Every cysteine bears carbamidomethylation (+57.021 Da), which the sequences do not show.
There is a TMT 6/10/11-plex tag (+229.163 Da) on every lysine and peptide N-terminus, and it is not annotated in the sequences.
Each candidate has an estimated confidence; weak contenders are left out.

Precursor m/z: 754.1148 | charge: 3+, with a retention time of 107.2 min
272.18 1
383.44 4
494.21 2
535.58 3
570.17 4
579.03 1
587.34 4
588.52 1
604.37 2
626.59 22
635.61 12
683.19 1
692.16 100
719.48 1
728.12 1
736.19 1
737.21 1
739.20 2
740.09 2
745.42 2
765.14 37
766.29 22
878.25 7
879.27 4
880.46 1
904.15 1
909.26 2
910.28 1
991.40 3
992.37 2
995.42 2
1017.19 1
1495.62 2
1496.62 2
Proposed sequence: LMIPNTGISLLIPPDAIPR
Posterior probability: 0.90
Mods: only the fixed ones
Molecular formula: C101[13C]4H179N24[15N]O27S
Monoisotopic mass: 2259.3228 Da
Intensity explained: 84%
Backbone bonds with an ion: 3 of 18
Source protein: Netrin receptor UNC5A (Unc5a, Q8K1S4)
Protein's organism: Mus musculus
Order not fixed by the main ion series: L1-L10, P13-R19
Identified fragments:
383.44 → y7++
626.59 → b10-H2O++ or b10-NH3++
635.61 → b10++
692.16 → b11++
765.14 → y7
766.29 → y7 13C
878.25 → y8
879.27 → y8 13C
991.40 → y9
992.37 → y9 13C

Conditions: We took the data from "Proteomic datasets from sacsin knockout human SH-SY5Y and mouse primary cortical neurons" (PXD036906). The analysed material came from Mus musculus. Proteolysis was carried out with trypsin. Fragmentation = CID. Fragments were measured at unit resolution, so match them within 0.5 m/z.